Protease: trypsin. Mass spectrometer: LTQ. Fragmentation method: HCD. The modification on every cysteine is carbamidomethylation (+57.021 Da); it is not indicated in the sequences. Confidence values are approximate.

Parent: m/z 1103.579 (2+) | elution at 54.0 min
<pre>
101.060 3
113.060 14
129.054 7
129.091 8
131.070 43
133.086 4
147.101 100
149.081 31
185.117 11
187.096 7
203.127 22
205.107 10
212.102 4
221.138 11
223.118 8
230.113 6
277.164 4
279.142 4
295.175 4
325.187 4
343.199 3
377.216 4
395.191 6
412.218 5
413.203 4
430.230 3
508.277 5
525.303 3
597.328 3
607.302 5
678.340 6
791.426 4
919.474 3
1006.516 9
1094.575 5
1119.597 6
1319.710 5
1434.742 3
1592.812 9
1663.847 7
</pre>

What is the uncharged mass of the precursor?
It comes to 2205.143 Da, via (m/z − 1.00728) × 2.

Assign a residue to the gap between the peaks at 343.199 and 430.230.
With a residue mass of 87.032, serine (S) matches the gap of 87.031.

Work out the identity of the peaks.
212.102 (b2-H2O+); 230.113 (b2+); 325.187 (b3-H2O+); 343.199 (b3+); 377.216 (y3+); 412.218 (b4-H2O+); 413.203 (b4-NH3+); 430.230 (b4+); 525.303 (b5-H2O+); 597.328 (b6-NH3+); 607.302 (y5+); 678.340 (y6+); 791.426 (y7+); 919.474 (y8+); 1006.516 (y9+); 1094.575 (prec-H2O++); 1119.597 (y10+); 1319.710 (y12+); 1434.742 (y13+); 1592.812 (y15+); 1663.847 (y16+)

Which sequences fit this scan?
QTLSLAGTDSLLSQLATETTR, 0.99

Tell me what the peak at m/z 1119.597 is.
The ion y10+ gives the peak at m/z 1119.597; it corresponds to the last 10 residues (LSQLATETTR), charge 1+.